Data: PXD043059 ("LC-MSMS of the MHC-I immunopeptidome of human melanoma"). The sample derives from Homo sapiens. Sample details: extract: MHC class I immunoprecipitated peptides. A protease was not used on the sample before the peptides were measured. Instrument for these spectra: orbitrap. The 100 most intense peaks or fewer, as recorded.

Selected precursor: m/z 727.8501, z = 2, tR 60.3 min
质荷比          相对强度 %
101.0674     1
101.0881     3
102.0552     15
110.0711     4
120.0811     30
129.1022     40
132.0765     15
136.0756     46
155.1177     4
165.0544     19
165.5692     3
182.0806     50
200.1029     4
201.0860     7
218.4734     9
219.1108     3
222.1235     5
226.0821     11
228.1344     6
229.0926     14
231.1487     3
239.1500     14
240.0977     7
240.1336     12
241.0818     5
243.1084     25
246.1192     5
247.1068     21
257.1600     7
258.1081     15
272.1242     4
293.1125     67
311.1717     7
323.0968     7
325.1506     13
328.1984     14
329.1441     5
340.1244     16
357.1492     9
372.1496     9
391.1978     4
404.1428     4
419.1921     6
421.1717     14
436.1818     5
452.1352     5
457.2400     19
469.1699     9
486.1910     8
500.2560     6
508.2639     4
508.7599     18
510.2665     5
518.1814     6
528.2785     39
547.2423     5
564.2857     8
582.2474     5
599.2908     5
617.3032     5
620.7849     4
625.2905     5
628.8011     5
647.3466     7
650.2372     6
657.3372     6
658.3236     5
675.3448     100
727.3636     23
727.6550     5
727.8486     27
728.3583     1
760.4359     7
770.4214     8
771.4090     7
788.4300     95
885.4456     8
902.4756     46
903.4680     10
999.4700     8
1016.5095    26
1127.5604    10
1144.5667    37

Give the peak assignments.
* 102.0552 = immonium E
* 120.0811 = immonium F
* 136.0756 = immonium Y
* 182.0806 = y(1)
* 200.1029 = int. QA
* 201.0860 = int. AE
* 219.1108 = int. AF
* 228.1344 = int. LN
* 229.0926 = int. NN
* 239.1500 = b(2)-H2O
* 240.0977 = int. QE-H2O
* 240.1336 = b(2)-NH3
* 243.1084 = int. NQ
* 257.1600 = b(2)
* 258.1081 = int. QE
* 272.1242 = int. AEA
* 293.1125 = y(2)-H2O
* 311.1717 = b(3)-NH3
* 328.1984 = b(3)
* 329.1441 = int. QAE
* 357.1492 = int. NNQ
* 372.1496 = int. NQE
* 419.1921 = int. AEAF
* 421.1717 = y(3)-H2O
* 457.2400 = b(4)
* 486.1910 = int. NNQE
* 508.7599 = b(9)²⁺
* 510.2665 = b(5)-H2O
* 528.2785 = b(5)
* 628.8011 = b(11)-NH3²⁺
* 647.3466 = a(6)
* 650.2372 = y(5)-NH3
* 657.3372 = b(6)-H2O
* 658.3236 = b(6)-NH3
* 675.3448 = b(6)
* 727.8486 = precursor²⁺
* 760.4359 = a(7)
* 770.4214 = b(7)-H2O
* 771.4090 = b(7)-NH3
* 788.4300 = b(7)
* 885.4456 = b(8)-NH3
* 902.4756 = b(8)
* 1016.5095 = b(9)
* 1144.5667 = b(10)

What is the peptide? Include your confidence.
KQAEAFLNNQEY - confident

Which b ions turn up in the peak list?
b2, b3, b4, b5, b6, b7, b8, b9 and b10.